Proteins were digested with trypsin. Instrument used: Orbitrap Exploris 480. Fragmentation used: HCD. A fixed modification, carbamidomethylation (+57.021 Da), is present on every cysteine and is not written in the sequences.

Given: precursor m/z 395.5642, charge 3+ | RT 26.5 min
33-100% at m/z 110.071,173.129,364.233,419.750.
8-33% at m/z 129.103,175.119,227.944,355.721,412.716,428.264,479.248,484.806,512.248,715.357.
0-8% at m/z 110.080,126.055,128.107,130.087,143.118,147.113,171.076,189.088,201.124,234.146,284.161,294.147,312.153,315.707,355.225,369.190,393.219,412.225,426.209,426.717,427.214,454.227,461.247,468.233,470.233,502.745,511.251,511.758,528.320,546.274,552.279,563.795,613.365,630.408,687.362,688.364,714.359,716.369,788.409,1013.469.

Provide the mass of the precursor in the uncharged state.
With 1.00728 as the proton mass, (m/z − 1.00728) × 3 = 1183.671 Da.

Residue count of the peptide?
Residue count: 10.

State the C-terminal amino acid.
The residue is arginine (R).

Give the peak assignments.
- 175.119: y(1)
- 189.088: a(2)
- 284.161: internal PSV
- 312.153: b(3)-H2O
- 315.707: y(5)^2
- 355.225: y(6)-H2O^2
- 355.721: y(6)-NH3^2
- 364.233: y(6)^2
- 419.750: y(7)-NH3^2
- 428.264: y(7)^2
- 484.806: y(8)^2
- 528.320: y(9)^2
- 630.408: y(5)

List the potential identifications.
ESIQPSVLRR
Certainty: confident

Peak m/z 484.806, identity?
m/z 484.806 = y(8)^2; the last 8 residues (IQPSVLRR), charge 2+.

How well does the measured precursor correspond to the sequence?
Since the calculated m/z is 395.5630, the error works out to +2.9 ppm.

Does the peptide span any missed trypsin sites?
Missed cleavages: 1; C-terminal to R9.